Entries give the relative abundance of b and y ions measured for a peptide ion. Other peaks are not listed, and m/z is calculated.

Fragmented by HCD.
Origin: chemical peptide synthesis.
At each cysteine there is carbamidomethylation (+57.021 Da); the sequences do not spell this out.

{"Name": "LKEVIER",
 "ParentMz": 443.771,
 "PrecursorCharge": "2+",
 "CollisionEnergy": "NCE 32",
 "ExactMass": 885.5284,
 "ions": [[175.119, 9, "y1"], [242.186, 8, "b2"], [304.162, 2, "y2"], [371.229, 5, "b3"], [387.229, 22, "y6++"], [417.246, 9, "y3"], [516.314, 28, "y4"], [645.357, 100, "y5"], [773.452, 11, "y6"]]}

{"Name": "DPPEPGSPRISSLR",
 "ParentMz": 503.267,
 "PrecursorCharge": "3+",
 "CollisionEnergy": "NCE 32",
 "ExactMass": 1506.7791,
 "ions": [[175.119, 3, "y1"], [213.087, 7, "b2"], [310.140, 2, "b3"], [439.182, 1, "b4"], [486.783, 1, "y9++"], [535.309, 55, "y10++"], [599.831, 8, "y11++"], [648.357, 100, "y12++"]]}

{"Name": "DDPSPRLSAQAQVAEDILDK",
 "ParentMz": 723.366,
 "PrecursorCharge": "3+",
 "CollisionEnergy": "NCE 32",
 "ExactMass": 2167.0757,
 "ions": [[147.113, 15, "y1"], [231.061, 16, "b2"], [262.140, 21, "y2"], [328.114, 2, "b3"], [375.224, 25, "y3"], [391.196, 7, "b7++"], [415.146, 5, "b4"], [488.308, 20, "y4"], [534.259, 18, "b10++"], [569.778, 17, "b11++"], [603.335, 17, "y5"], [633.807, 9, "b12++"], [683.341, 3, "b13++"], [732.377, 29, "y6"], [781.384, 2, "b7"], [803.415, 100, "y7"], [868.416, 6, "b8"], [877.476, 18, "y16++"], [902.483, 58, "y8"], [920.992, 6, "y17++"], [939.453, 17, "b9"], [953.979, 5, "b18++"], [969.518, 24, "y18++"], [1030.542, 15, "y9"], [1067.512, 18, "b10"], [1101.579, 14, "y10"], [1138.549, 14, "b11"], [1266.607, 10, "b12"]]}

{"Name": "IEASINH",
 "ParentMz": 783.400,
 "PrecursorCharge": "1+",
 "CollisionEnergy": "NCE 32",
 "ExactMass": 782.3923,
 "ions": [[156.077, 49, "y1"], [243.134, 33, "b2"], [270.120, 100, "y2"], [314.171, 13, "b3"], [401.203, 17, "b4"], [470.236, 17, "y4"], [541.273, 20, "y5"], [628.330, 5, "b6"], [670.315, 6, "y6"]]}

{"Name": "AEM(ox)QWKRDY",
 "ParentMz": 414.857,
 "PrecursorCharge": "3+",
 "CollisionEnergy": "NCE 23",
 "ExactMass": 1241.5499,
 "ions": [[182.081, 1, "y1"], [201.087, 13, "b2"], [384.195, 2, "y5++"], [448.225, 3, "y6++"], [453.209, 3, "y3"], [521.742, 100, "y7++"], [531.245, 2, "b8++"], [581.304, 2, "y4"], [586.264, 78, "y8++"], [767.383, 1, "y5"]]}

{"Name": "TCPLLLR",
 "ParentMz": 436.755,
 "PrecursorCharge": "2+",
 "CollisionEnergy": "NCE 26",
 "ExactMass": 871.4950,
 "ions": [[175.119, 3, "y1"], [262.086, 24, "b2"], [288.203, 1, "y2"], [306.216, 13, "y5++"], [386.231, 4, "y6++"], [401.287, 4, "y3"], [514.371, 3, "y4"], [611.424, 100, "y5"]]}